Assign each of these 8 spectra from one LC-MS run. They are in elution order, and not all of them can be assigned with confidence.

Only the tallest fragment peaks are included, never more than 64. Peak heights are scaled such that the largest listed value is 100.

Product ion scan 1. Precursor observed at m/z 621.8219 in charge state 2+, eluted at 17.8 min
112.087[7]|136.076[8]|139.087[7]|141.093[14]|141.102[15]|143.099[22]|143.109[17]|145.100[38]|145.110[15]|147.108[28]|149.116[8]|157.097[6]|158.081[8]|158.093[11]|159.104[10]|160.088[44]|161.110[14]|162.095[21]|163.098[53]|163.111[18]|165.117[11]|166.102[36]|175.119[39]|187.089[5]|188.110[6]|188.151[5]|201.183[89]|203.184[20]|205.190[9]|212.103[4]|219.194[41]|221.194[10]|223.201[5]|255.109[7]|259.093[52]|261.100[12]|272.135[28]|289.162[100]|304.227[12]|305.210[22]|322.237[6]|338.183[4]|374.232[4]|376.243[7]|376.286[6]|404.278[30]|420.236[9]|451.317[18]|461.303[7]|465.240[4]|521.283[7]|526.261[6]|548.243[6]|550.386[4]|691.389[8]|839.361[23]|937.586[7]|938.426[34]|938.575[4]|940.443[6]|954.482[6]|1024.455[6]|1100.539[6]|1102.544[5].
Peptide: [iTRAQ8plex]-VGSFSGDNR
Assignment confidence: medium, 75%
Alternative assignments: other, very low, 25%
Labelled peaks:
175.119,y1
289.162,y2
548.243,y5
839.361,y8
404.278,b1
461.303,b2
954.482,b7
158.093,y1-NH3
272.135,y2-NH3
376.286,a1
112.087,imm. R-NH3
305.210,tag ion

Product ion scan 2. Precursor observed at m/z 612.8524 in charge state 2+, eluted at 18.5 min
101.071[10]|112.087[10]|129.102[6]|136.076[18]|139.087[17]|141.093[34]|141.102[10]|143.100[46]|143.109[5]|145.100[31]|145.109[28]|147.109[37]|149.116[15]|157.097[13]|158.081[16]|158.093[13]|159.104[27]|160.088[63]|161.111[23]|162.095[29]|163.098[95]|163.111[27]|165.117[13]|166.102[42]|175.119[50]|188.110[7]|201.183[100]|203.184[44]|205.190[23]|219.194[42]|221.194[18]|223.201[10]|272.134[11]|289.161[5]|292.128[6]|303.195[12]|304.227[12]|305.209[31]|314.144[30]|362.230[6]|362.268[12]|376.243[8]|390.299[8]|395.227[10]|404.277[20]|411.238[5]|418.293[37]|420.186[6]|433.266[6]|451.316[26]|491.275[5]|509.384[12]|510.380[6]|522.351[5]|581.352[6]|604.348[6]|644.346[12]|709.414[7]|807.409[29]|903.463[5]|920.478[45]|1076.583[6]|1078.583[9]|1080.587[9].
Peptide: [iTRAQ8plex]-IYQQVNR
Assignment confidence: low, 55%
Alternative assignments: other, low, 45%
Labelled peaks:
175.119,y1
289.161,y2
644.346,y5
807.409,y6
418.293,b1
581.352,b2
709.414,b3
158.093,y1-NH3
272.134,y2-NH3
390.299,a1
604.348,precursor-NH3^2+
101.071,imm. Q
112.087,imm. R-NH3
136.076,imm. Y
305.209,tag ion

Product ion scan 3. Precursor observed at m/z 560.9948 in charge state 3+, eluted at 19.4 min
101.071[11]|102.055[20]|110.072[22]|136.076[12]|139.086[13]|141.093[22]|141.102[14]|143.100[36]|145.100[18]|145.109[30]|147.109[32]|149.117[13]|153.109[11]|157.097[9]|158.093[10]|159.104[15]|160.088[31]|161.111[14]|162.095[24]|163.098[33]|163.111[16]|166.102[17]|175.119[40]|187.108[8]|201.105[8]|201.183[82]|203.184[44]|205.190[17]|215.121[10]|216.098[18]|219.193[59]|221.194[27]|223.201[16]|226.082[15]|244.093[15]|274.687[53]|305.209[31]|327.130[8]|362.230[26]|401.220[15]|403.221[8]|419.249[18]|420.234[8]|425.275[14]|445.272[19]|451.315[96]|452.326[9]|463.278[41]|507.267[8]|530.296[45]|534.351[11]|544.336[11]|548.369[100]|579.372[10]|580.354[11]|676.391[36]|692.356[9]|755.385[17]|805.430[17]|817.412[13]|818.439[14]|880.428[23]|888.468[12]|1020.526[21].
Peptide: [iTRAQ8plex]-GTVNETNLPK[iTRAQ8plex]
Assignment confidence: fairly high, 95%
Alternative assignments: -
Mass error: -2.5 ppm | Bonds covered: 7 of 9 | From protein: DUF29 domain-containing protein (MAE_11480, B0JSS6) | Position in protein: 116-125 | Order taken from the database: V3-N4, T6-N7
Labelled peaks:
451.315,y1
548.369,y2
274.687,y2^2+
362.230,b1
463.278,b2
676.391,b4
805.430,b5
1020.526,b7
445.272,b2-H2O
544.336,b3-H2O
888.468,b6-H2O
534.351,a3
102.055,imm. E
305.209,tag ion

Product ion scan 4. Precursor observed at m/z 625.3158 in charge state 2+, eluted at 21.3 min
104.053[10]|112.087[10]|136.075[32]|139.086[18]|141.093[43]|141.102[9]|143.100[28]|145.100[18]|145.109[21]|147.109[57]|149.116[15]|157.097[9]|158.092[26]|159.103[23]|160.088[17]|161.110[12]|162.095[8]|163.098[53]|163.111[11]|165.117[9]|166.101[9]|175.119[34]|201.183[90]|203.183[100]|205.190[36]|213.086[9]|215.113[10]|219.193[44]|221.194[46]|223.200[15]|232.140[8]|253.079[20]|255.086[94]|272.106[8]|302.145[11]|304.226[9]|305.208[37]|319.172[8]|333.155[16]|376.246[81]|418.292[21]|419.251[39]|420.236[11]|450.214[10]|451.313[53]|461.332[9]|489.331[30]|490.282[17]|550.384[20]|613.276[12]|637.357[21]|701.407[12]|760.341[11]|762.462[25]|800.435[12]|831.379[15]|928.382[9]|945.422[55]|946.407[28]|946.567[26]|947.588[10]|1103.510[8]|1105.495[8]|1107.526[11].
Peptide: [iTRAQ8plex]-NAFYMSGR
Assignment confidence: high, 98%
Alternative assignments: -
Mass error: -4.6 ppm | Bonds covered: 7 of 7 | From protein: Uncharacterized protein (MAE_40160, B0JQW9) | Position in protein: 109-116 | Order taken from the database: none
Labelled peaks:
175.119,y1
232.140,y2
319.172,y3
450.214,y4
613.276,y5
760.341,y6
831.379,y7
419.251,b1
637.357,b3
800.435,b4
158.092,y1-NH3
215.113,y2-NH3
302.145,y3-NH3
104.053,imm. M
112.087,imm. R-NH3
136.075,imm. Y

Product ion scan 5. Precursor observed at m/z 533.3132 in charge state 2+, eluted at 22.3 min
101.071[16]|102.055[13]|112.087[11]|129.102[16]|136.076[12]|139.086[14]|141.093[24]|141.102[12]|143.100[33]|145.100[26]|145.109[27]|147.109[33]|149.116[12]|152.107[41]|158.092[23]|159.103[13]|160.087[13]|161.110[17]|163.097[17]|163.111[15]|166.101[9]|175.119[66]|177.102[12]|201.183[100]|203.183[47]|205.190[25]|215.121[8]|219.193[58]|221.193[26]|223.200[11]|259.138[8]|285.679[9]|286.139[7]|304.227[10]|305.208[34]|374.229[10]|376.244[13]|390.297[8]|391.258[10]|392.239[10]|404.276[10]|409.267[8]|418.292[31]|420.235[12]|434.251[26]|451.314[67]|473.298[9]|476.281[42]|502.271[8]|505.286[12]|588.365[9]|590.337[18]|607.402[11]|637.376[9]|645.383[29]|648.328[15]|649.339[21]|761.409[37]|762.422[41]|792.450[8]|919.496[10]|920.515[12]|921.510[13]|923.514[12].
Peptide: not identified

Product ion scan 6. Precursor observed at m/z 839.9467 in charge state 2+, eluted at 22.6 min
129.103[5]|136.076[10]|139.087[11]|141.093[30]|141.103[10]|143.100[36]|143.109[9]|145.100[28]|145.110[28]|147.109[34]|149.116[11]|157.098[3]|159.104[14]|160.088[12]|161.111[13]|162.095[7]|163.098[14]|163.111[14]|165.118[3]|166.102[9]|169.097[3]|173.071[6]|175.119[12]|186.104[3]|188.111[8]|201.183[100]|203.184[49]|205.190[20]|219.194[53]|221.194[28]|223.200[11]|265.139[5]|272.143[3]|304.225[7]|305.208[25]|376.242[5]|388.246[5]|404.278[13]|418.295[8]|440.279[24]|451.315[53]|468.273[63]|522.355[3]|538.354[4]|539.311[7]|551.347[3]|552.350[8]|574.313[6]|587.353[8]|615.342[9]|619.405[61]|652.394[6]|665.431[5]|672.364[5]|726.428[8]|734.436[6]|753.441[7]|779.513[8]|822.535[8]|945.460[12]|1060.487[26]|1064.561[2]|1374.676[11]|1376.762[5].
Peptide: unknown

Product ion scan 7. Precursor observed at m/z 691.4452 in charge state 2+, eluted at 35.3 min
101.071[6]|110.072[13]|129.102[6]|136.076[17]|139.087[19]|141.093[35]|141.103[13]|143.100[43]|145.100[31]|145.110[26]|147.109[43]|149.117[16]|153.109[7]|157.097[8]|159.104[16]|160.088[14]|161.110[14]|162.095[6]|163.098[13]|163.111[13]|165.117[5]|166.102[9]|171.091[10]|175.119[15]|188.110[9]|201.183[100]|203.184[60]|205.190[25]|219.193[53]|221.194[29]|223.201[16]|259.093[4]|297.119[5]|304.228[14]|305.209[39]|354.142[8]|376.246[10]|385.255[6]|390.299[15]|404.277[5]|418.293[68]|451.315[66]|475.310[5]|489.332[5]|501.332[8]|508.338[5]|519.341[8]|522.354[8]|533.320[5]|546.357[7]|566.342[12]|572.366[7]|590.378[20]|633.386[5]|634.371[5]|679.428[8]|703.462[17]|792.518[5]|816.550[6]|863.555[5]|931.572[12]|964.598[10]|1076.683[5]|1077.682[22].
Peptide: [iTRAQ8plex]-LTALIDK[iTRAQ8plex]
Assignment confidence: fairly high, 85%
Alternative assignments: other, very low, 15%
Mass error: -3.1 ppm | Bonds covered: 6 of 6 | From protein: DUF4926 domain-containing protein (MAE_47810, B0JVL0) | Position in protein: 78-84 | Order taken from the database: none
Labelled peaks:
451.315,y1
566.342,y2
679.428,y3
792.518,y4
863.555,y5
964.598,y6
418.293,b1
519.341,b2
590.378,b3
703.462,b4
816.550,b5
931.572,b6
501.332,b2-H2O
572.366,b3-H2O
390.299,a1
305.209,tag ion

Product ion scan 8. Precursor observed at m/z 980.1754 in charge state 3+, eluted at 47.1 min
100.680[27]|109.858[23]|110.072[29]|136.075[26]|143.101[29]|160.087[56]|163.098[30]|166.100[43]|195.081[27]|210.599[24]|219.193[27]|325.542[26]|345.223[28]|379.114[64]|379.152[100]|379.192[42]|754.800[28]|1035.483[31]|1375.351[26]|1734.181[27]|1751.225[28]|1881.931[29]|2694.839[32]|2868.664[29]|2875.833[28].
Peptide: unassigned

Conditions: Sample source (organism): Microcystis aeruginosa. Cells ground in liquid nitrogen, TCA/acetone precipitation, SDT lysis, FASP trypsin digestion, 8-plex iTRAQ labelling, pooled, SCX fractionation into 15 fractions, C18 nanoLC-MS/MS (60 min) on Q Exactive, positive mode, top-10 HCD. Sample details: strain: FACHB-905; material: cells; medium: BG-11 with varied phosphorus; time: 7 days; mixed conditions: phosphorus 5.4 mg/L (2 replicates), 0.054 mg/L (3 replicates), 0 mg/L (3 replicates); fraction: SCX fraction 7. Digestion was done with trypsin. Fragment spectra were generated by HCD and measured on Q Exactive HF.